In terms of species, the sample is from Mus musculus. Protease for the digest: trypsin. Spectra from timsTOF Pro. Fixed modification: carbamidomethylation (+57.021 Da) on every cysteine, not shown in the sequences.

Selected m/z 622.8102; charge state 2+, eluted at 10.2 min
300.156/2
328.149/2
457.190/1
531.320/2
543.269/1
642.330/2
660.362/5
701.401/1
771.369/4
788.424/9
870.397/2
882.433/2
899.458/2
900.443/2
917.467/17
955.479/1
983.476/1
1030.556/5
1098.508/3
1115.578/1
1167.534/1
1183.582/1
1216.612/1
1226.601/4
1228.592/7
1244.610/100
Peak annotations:
ion	m/z
y4	531.32
y5 +E	660.36
y6 +Q	788.42
y7 +E	917.47
y8 +I	1030.56
b3 +[Formyl]-GEI	328.15
b4 +E	457.19
b7 +QER	870.40
b8 +I	983.48
b9 +D	1098.51
y7-H2O	899.46
y7-NH3	900.44
a3	300.16
a8	955.48
prec	1244.61
Best match: [Formyl]-GEIEQERIDK [45%]; alternatively [Formyl]-GEIEQERLDK [45%]
Precursor neutral mass: 1243.606 Da